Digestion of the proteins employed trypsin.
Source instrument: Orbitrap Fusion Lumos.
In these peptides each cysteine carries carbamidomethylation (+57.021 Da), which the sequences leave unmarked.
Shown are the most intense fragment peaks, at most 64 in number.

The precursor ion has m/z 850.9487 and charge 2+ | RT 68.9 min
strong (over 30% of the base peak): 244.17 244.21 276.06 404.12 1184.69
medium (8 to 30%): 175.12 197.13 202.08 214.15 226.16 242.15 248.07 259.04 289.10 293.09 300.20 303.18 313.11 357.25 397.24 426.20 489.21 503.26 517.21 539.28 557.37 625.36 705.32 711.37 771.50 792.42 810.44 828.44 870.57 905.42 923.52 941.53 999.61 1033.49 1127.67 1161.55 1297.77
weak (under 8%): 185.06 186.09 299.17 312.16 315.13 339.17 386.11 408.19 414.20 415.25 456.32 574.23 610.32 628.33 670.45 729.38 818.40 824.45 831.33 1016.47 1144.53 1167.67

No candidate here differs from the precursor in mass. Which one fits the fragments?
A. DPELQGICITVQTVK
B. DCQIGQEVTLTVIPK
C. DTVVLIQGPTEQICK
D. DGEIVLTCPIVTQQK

Option: B; peptide: DCQIGQEVTLTVIPK. Counting the matched b and y ions gives 0 for A, 17 for B, 1 for C and 0 for D.

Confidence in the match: confident, 99%
Marked peaks: 244.17: y2 | 404.12: b3 | 1184.69: y11 | 276.06: b2 | 357.25: y3 | 1297.77: y12 | 999.61: y9 | 517.21: b4 | 771.50: y7 | 870.57: y8 | 557.37: y5 | 214.15: internal QI-CO | 248.07: a2 | 226.16: y2-H2O | 1127.67: y10 | 289.10: internal CQ | 242.15: internal QI | 489.21: a4 | 1144.53: b10 | 670.45: y6 | 386.11: b3-H2O | 186.09: internal GQ | 456.32: y4 | 831.33: b7 | 415.25: internal VTLT | 574.23: b5 | 315.13: internal GQE | 299.17: internal QIG | 1167.67: y11-NH3 | 414.20: internal GQEV